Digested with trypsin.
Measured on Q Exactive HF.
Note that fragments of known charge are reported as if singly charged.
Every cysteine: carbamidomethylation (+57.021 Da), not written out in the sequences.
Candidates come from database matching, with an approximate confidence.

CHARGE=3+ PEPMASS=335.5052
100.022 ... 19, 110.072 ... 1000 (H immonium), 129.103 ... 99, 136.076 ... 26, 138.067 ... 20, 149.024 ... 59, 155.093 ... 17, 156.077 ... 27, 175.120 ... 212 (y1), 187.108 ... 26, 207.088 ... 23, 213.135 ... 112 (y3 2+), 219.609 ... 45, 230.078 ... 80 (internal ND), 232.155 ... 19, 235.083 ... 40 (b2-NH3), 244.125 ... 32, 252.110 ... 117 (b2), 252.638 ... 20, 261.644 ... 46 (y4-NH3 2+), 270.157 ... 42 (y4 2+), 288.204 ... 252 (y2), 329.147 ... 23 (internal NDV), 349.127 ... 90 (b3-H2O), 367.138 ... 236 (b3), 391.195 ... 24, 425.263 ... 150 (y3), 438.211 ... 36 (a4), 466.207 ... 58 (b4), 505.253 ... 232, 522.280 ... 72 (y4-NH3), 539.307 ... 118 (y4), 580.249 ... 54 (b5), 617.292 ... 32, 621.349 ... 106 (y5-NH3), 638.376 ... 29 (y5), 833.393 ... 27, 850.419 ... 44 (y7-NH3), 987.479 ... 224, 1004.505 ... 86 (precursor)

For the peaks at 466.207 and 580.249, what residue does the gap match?
Gap 114.042: asparagine (N), residue mass 114.043.

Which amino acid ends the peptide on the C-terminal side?
That is arginine (R).

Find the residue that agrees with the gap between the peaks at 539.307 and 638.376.
Delta = 99.069; match: valine (V) (residue mass 99.068).

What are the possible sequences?
HNDVNHLR, probability 99%

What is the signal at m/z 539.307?
m/z 539.307 is labelled y4, which refers to the last 4 residues (NHLR), charge 1+.

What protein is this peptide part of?
5-aminolevulinate synthase, non-specific, mitochondrial (Alas1, Q8VC19), residues 360 to 367.